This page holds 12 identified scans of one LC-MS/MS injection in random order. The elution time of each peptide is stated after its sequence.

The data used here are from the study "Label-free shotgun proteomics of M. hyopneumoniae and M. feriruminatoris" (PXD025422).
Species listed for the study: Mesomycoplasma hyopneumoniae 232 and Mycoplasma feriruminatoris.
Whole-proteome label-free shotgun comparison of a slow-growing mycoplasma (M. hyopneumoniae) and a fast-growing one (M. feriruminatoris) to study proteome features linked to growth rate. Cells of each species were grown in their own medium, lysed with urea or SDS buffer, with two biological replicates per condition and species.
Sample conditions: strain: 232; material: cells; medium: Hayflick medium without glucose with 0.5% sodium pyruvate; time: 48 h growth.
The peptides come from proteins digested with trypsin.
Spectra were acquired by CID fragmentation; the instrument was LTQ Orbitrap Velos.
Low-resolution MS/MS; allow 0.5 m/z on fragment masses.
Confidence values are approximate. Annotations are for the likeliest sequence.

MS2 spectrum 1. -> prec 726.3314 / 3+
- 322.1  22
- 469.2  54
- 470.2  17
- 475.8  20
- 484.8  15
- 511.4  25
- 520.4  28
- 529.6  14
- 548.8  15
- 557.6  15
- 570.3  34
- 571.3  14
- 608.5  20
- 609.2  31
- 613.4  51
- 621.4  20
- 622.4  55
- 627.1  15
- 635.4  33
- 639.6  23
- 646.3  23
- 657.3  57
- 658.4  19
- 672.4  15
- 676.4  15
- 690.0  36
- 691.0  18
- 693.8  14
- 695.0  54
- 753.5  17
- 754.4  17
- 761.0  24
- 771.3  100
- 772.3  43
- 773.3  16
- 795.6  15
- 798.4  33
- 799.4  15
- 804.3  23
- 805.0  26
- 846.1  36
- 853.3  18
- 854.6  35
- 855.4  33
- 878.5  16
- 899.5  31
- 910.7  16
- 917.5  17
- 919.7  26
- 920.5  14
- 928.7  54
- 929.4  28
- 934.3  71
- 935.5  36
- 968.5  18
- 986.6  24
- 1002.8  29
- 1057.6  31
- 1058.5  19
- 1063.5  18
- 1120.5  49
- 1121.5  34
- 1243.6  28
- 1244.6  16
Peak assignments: y6 771.3 | y7 934.3 | y5 657.3 | b11^2 622.4 | b12-H2O^2 695.0 | b16^2 928.7 | y3 469.2 | b11-H2O^2 613.4 | y9 1120.5 | y6 13C 772.3 | b15-H2O^2 846.1 | y7 13C 935.5 | y9 13C 1121.5 | y4 570.3 | b6 798.4 | b5 635.4 | b9 1057.6 | b7 899.5 | b11 1243.6 | b9-H2O^2 520.4 | b8 986.6 | b13^2 761.0 | b14^2 804.3 | y2 322.1 | b9 13C 1058.5 | y5 13C 658.4 | y8 1063.5 | b8-H2O 968.5 | y14^2 853.3 | y3 13C 470.2 | y7-NH3 917.5 | b11 13C 1244.6 | b10-H2O^2 548.8 | b10^2 557.6 | b6 13C 799.4 | b9^2 529.6 | y4 13C 571.3
Possible peptides:
  DRSIYYTSAGEYNSTFFR - fairly high, 90%
Retention time: 76.4 min

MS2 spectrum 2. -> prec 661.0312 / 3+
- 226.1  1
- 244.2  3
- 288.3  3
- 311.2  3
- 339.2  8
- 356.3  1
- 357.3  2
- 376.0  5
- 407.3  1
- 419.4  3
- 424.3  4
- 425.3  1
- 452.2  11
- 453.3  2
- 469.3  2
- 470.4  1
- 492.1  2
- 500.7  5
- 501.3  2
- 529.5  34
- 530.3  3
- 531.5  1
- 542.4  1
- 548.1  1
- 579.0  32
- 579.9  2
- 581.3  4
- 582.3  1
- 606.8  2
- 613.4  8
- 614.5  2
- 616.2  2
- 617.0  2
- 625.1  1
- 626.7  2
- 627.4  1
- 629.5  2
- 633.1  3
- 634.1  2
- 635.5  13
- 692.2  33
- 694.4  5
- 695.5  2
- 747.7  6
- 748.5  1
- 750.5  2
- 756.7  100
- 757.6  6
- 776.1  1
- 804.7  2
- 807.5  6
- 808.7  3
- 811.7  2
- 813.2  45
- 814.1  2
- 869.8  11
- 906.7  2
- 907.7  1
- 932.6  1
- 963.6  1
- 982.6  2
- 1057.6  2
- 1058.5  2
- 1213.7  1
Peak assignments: y13^2 756.7 | y14^2 813.2 | y9^2 529.5 | y12^2 692.2 | y10^2 579.0 | y11^2 635.5 | y15^2 869.8 | b4-H2O 452.2 | y5 613.4 | b3-H2O 339.2 | b7-H2O 807.5 | y6^2 376.0 | y8^2 500.7 | b6-H2O 694.4 | b5-H2O 581.3 | y11^3 424.3 | y7^2 419.4 | b2 244.2 | y2 288.3 | b7-H2O 13C 808.7 | y6 750.5 | b3 357.3 | y9 1057.6 | y5 13C 614.5 | b4-H2O 13C 453.3 | b6-H2O 13C 695.5 | y9 13C 1058.5 | b5-H2O 13C 582.3
Possible peptides:
  ENLIELLVGYSHPVEIR - high, 99%
Retention time: 114.5 min

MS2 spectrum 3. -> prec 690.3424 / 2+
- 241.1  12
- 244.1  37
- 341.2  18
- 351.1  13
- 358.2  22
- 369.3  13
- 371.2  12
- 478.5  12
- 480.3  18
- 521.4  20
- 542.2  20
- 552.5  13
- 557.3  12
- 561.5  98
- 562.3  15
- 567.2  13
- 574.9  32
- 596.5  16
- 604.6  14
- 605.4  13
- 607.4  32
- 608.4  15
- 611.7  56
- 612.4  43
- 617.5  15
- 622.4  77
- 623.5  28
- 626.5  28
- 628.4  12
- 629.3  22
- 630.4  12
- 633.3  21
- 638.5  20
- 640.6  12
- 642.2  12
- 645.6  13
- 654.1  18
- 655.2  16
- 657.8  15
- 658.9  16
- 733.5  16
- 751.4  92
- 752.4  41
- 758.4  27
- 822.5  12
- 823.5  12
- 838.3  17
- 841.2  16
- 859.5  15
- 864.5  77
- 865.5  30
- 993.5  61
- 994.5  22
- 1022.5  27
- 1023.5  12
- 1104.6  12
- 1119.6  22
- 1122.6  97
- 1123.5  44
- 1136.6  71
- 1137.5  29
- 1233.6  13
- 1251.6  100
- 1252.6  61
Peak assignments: y10 1251.6 | y9 1122.6 | y6 751.4 | y5 622.4 | y7 864.5 | b9 1136.6 | y8 993.5 | y10 13C 1252.6 | y9 13C 1123.5 | y6 13C 752.4 | y2 244.1 | y7 13C 865.5 | b9 13C 1137.5 | y10^2 626.5 | y5 13C 623.5 | b6 758.4 | b8 1022.5 | y8 13C 994.5 | y3 358.2 | b5 629.3 | b9-NH3 1119.6 | y4 521.4 | y3-NH3 341.2 | b7 859.5 | b10^2 or y10-H2O^2 617.5 | b10 1233.6 | b3-H2O 369.3 | b8 13C 1023.5 | b2-NH3 241.1 | b5 13C 630.4
Possible peptides:
  KEEELETYNPK - fairly high, 90%
Retention time: 34.7 min

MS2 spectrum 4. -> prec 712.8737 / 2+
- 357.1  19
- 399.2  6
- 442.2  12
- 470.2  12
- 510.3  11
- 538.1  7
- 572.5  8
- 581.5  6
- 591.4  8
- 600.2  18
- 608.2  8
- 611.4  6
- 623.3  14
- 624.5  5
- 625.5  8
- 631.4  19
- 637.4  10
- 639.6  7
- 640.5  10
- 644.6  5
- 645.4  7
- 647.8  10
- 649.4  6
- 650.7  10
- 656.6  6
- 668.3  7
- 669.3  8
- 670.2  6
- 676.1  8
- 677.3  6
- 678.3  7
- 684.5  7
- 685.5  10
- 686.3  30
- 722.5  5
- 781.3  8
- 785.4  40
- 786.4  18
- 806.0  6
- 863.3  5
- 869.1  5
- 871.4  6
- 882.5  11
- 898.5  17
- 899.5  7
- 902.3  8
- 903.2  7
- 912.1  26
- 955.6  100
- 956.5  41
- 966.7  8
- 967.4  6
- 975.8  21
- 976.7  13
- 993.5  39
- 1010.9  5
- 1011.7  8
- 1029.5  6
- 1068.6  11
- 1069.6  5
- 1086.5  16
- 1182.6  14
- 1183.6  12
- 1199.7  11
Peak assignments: y8 955.6 | y8 13C 956.5 | y6 785.4 | y5 686.3 | b3 357.1 | y6 13C 786.4 | y7 898.5 | y10 1182.6 | b6-NH3 623.3 | a4 442.2 | b4 470.2 | y10 13C 1183.6 | y9 1068.6 | b5-NH3 510.3 | b6 640.5 | y5-NH3 669.3 | y7 13C 899.5 | y5-H2O 668.3 | b7-NH3 722.5 | y9 13C 1069.6 | b6-NH3 13C 624.5
Possible peptides:
  IENIGLVNDFYK - high, 99%
Retention time: 82.0 min

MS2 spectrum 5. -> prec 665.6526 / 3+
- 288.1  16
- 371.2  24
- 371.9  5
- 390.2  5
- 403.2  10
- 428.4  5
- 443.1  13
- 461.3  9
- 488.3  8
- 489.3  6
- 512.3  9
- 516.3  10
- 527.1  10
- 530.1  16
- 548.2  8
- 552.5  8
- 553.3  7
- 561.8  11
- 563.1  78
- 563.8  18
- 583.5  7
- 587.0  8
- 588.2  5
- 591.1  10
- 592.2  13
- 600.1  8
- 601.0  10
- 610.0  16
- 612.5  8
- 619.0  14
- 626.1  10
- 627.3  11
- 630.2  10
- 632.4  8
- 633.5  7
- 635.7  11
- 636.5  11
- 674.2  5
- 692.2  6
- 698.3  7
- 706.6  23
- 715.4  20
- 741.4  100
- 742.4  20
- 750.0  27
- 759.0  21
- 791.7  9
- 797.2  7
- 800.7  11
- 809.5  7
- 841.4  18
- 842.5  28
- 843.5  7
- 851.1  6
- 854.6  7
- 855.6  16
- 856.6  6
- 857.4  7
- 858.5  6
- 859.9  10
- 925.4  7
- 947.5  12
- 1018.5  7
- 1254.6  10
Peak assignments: y6 741.4 | y6^2 371.2 | y14^2 759.0 | y6 13C 742.4 | y13^2 715.4 | y7 855.6 | y2 288.1 | b12-H2O^2 619.0 | y5-NH3 627.3 | b11-H2O^2 561.8 | y3 403.2 | y4 516.3 | b12 1254.6 | y16^2 859.9 | b4-H2O 461.3 | b5-H2O 548.2 | y10^2 600.1 | y15^2 809.5 | b9 925.4 | b16^2 854.6 | b8 797.2 | b7-H2O 692.2 | y16-H2O^2 851.1 | y7 13C 856.6 | y7^2 428.4
Possible peptides:
  EFTTSGSSQNTNPQLDLR - high, 99%
Retention time: 57.7 min

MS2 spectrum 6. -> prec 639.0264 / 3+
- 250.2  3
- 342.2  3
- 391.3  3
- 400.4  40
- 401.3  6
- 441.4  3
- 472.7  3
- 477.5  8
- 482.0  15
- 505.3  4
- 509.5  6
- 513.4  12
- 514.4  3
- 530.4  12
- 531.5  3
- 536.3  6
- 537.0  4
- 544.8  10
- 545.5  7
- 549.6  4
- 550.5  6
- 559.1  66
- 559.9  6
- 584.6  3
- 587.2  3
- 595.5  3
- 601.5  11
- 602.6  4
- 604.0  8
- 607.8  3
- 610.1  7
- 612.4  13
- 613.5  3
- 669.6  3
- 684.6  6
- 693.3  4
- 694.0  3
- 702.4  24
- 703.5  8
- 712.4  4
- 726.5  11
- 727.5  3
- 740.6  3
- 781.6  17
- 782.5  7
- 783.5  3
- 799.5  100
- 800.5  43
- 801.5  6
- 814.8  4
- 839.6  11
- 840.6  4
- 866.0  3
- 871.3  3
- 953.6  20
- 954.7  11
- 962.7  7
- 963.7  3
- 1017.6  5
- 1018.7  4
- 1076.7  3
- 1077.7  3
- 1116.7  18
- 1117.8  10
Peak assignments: y7 799.5 | b11^2 559.1 | y7 13C 800.5 | y7^2 400.4 | y6 702.4 | b10 953.6 | b11 1116.7 | y7-H2O 781.6 | y8^2 482.0 | b6 612.4 | b5 513.4 | y4 530.4 | b10 13C 954.7 | y5 601.5 | b9 839.6 | b8 726.5 | b11 13C 1117.8 | b10^2 477.5 | y6 13C 703.5 | y8 962.7 | b9 13C 840.6 | y5 13C 602.6 | b7 669.6 | b5 13C 514.4 | b6 13C 613.5 | b8 13C 727.5 | y8 13C 963.7 | y4 13C 531.5 | y9 1076.7
Possible peptides:
  KVDAVVGGLNYPTAEILR - high, 99%
Retention time: 76.9 min

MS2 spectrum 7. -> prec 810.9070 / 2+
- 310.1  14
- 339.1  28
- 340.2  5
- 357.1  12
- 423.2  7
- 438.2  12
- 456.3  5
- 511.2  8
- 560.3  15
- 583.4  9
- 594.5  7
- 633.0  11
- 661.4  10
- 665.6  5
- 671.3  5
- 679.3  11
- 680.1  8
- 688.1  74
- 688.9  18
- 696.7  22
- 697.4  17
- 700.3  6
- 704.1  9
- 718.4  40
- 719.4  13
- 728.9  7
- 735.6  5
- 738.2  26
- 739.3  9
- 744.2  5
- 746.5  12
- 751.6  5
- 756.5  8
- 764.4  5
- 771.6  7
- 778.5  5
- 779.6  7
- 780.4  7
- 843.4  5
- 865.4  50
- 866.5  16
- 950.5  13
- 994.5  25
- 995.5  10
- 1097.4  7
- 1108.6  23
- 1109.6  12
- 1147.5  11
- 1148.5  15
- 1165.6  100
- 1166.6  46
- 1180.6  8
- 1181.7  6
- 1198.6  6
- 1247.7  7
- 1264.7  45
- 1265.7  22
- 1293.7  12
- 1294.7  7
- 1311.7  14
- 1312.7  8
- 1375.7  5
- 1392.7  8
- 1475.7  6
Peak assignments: y10 1165.6 | y7 865.4 | y10 13C 1166.6 | y11 1264.7 | y6 718.4 | b3-H2O 339.1 | y8 994.5 | y9 1108.6 | y11 13C 1265.7 | y7 13C 866.5 | y4 560.3 | y10-NH3 1148.5 | y2 310.1 | b12 1311.7 | y6 13C 719.4 | y13^2 746.5 | b4-H2O 438.2 | y9 13C 1109.6 | b3 357.1 | y11^2 633.0 | y10-H2O 1147.5 | y8 13C 995.5 | y5 661.4 | y10^2 583.4 | b12 13C 1312.7 | b11-H2O 1180.6 | y12 1392.7 | b7 756.5 | y3 423.2 | y11-NH3 1247.7 | b11 1198.6 | b11-H2O 13C 1181.7 | b4 456.3 | y12-NH3 1375.7
Possible peptides:
  EVQVGNEFGTHIYK - high, 99%
Retention time: 57.5 min

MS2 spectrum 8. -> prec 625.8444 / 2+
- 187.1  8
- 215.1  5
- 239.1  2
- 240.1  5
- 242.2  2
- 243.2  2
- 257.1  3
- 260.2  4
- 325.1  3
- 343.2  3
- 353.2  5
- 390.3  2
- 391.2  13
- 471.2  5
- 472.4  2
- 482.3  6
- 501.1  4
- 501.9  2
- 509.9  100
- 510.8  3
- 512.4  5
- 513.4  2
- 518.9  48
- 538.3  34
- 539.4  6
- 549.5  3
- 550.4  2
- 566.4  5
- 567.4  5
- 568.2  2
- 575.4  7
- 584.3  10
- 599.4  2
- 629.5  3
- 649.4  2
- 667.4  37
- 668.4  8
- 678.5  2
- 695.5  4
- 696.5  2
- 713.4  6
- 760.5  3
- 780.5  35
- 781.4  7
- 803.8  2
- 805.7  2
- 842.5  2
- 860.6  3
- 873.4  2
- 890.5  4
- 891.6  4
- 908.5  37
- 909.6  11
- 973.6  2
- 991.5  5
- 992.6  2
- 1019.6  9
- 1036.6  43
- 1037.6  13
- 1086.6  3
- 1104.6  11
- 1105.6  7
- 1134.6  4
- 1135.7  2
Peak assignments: y8-H2O^2 509.9 | y8^2 518.9 | y8 1036.6 | y7 908.5 | y5 667.4 | y6 780.5 | y4 538.3 | y3 391.2 | y8 13C 1037.6 | b9 1104.6 | y7 13C 909.6 | b5 584.3 | y8-NH3 1019.6 | a2 187.1 | y5 13C 668.4 | y6 13C 781.4 | b9 13C 1105.6 | y9^2 575.4 | b6 713.4 | y4 13C 539.4 | b8 991.5 | b5-NH3 567.4 | b2 215.1 | b4 471.2 | y2 260.2 | y7-H2O 890.5 | b6-H2O 695.5 | b3 343.2 | b7 860.6 | b9-H2O 1086.6 | b8-H2O 973.6 | b5-NH3 13C 568.2 | b8 13C 992.6 | b4 13C 472.4 | y2-H2O 242.2
Possible peptides:
  TLQQLEFMIK - high, 99%
Retention time: 87.1 min

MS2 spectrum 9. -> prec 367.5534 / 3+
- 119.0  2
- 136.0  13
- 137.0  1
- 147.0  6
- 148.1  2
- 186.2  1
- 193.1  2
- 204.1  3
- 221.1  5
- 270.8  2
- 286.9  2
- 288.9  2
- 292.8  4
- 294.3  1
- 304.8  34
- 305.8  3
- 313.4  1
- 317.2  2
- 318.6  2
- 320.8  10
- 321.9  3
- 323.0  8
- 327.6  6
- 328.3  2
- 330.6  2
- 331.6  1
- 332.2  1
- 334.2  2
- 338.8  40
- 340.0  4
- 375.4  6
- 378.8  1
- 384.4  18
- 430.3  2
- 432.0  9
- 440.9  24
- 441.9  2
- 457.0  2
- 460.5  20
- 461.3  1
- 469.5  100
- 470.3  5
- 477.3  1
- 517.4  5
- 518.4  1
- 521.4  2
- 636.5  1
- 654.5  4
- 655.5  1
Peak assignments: y9^2 469.5 | y8^2 440.9 | y9-H2O^2 460.5 | y7^2 384.4 | imm. Y 136.0 | y8-H2O^2 432.0 | y1 147.0 | y5 517.4 | b2 221.1 | y6 654.5 | b5^2 292.8 | y2 204.1 | b3 334.2 | y3 317.2 | a2 193.1 | y4 430.3 | y6 13C 655.5 | y5 13C 518.4
Possible peptides:
  YGIIHSLIGK - high, 99%
Retention time: 65.7 min

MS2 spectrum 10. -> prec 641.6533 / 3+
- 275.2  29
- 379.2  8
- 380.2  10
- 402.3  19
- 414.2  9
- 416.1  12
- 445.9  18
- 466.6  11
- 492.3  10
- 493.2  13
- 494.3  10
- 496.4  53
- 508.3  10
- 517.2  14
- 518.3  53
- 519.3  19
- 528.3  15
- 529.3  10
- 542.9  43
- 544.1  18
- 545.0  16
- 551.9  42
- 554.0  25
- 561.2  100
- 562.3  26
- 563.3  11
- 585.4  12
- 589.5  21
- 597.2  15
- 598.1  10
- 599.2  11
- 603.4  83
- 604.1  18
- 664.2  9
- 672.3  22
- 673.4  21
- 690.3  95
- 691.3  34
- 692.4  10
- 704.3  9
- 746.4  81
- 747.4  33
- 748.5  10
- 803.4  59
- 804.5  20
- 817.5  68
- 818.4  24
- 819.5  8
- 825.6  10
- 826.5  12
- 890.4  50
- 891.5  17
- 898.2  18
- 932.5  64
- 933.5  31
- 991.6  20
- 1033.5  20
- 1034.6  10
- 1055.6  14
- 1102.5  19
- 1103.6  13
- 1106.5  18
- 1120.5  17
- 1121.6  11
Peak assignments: y5 561.2 | y6 690.3 | y16^3 603.4 | b6 746.4 | b7 817.5 | b8 932.5 | y7 803.4 | b4 518.3 | y9^2 496.4 | y8 890.4 | y6 13C 691.3 | b6 13C 747.4 | b8 13C 933.5 | y2 275.2 | y5 13C 562.3 | y10^2 554.0 | b7 13C 818.4 | y6-H2O 672.3 | y11^2 589.5 | b9 1033.5 | y9 991.6 | y7 13C 804.5 | b4 13C 519.3 | b10-H2O 1102.5 | y7^2 or b3-NH3 402.3 | y8^2 445.9 | y10 1106.5 | b10 1120.5 | y8 13C 891.5 | b9^2 517.2 | b10-H2O 13C 1103.6 | y15^2 826.5 | b10 13C 1121.6 | b9 13C 1034.6 | b9-H2O^2 508.3
Possible peptides:
  DRFVDIADTSLEGNDKK - high, 99%
Retention time: 60.4 min

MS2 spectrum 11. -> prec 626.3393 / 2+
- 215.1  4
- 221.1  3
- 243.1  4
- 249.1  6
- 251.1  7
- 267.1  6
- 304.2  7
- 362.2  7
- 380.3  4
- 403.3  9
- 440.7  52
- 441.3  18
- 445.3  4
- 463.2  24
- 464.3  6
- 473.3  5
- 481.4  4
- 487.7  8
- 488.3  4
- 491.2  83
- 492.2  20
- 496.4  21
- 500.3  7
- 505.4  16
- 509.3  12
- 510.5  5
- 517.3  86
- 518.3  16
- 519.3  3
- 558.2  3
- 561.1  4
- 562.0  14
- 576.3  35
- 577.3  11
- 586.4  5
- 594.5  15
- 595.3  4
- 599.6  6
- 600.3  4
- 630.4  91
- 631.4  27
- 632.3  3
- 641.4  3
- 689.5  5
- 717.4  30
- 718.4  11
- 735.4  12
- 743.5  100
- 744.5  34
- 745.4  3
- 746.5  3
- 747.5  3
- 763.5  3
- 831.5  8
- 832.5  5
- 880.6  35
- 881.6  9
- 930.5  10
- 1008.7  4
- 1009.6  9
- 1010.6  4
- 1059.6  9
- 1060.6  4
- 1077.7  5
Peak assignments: y6 743.5 | y5 630.4 | y4 517.3 | b4-H2O 491.2 | y7^2 440.7 | y7 880.6 | y6 13C 744.5 | b6-H2O 717.4 | y5 13C 631.4 | y8-H2O^2 496.4 | b4-H2O 13C 492.2 | y4 13C 518.3 | y8^2 505.4 | y9^2 562.0 | b6 735.4 | b4 509.3 | b6-H2O 13C 718.4 | b8-H2O 930.5 | y3 403.3 | b9-H2O 1059.6 | y8 1009.6 | y7 13C 881.6 | b7-H2O 831.5 | y2 304.2 | y4-NH3 500.3 | b9 1077.7 | b4 13C 510.5 | a2 215.1 | y8 13C 1010.6 | b2 243.1 | a4 481.4
Possible peptides:
  ELEHLINVER - high, 99%
Retention time: 55.1 min

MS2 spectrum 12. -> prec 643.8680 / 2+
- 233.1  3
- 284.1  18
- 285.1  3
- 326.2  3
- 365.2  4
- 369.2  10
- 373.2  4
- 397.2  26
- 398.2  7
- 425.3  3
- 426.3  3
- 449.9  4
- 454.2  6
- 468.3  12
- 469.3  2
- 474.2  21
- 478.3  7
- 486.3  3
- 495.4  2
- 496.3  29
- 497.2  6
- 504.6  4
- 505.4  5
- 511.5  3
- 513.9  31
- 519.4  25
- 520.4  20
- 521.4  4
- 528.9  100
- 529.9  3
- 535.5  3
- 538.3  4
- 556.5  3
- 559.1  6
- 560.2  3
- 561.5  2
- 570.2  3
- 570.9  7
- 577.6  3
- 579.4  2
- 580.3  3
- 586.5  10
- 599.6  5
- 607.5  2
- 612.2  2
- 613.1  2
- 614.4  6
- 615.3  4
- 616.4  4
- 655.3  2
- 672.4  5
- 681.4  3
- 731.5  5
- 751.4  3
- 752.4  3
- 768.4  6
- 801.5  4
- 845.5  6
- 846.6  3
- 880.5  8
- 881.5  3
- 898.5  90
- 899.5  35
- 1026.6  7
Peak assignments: y8 898.5 | y8 13C 899.5 | y9^2 513.9 | b4-H2O 468.3 | y8-H2O 880.5 | y9 1026.6 | y5 559.1 | b7-NH3 768.4 | y6 672.4 | y3 365.2 | y7 801.5 | a2 233.1 | b4 486.3 | y5 13C 560.2 | y6-NH3 655.3
Possible peptides:
  FLKPEIGHFAK - high, 99%
Retention time: 52.1 min